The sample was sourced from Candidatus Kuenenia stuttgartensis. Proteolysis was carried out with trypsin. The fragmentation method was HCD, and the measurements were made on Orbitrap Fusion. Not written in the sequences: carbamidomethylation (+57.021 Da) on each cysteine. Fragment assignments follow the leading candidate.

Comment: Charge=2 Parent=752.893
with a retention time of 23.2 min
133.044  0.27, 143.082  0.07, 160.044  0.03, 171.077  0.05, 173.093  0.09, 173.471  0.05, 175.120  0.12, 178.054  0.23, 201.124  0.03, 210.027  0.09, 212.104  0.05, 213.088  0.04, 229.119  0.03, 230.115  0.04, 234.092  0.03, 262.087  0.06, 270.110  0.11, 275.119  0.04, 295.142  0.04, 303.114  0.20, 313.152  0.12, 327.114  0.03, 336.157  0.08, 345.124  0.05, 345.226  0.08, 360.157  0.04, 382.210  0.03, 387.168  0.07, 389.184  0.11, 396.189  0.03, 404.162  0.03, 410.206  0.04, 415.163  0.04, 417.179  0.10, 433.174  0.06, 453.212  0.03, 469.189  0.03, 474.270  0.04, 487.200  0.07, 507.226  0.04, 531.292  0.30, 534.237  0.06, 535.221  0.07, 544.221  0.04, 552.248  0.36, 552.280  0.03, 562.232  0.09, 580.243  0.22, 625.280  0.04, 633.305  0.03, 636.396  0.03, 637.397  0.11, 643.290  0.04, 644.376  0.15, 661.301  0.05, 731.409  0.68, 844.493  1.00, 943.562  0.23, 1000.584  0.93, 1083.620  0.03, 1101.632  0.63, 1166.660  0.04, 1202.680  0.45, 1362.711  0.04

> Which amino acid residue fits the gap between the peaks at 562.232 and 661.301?
Observed difference: 99.069. Matching residue: valine (V). Residue mass: 99.068.

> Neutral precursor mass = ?
Subtract 1.00728 from the m/z and multiply the result by 2: 1503.771 Da.

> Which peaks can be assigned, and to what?
175.12 y1 +R; 345.23 y3 +AV; 474.27 y4 +E; 531.29 y5 +G; 644.38 y6 +I; 731.41 y7 +S; 844.49 y8 +I; 943.56 y9 +V; 1000.58 y10 +G; 1101.63 y11 +T; 1202.68 y12 +T; 1362.71 y13 +C; 143.08 b2 +AA; 303.11 b3 +C; 404.16 b4 +T; 562.23 b6 +TG; 661.30 b7 +V; 1083.62 y11-H2O; 487.20 b5-H2O; 544.22 b6-H2O; 643.29 b7-H2O; 275.12 a3; 534.24 a6; 633.31 a7; 201.12 int IS; 234.09 int CT-CO; 262.09 int CT; 133.04 imm. C(cam)

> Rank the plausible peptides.
AACTTGVISIGEAVR, probability 0.99

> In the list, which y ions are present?
y1, y3, y4, y5, y6, y7, y8, y9, y10, y11, y12 and y13.

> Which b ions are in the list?
b2, b3, b4, b6 and b7.

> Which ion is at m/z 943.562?
The ion at m/z 943.562 is y9, corresponding to the last 9 residues (VISIGEAVR), charge 1+.

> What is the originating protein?
3-oxoacyl-[acyl-carrier-protein] synthase 2 (fabF, Q1PYH6, Kuenenia stuttgartiensis), residues 163 to 177.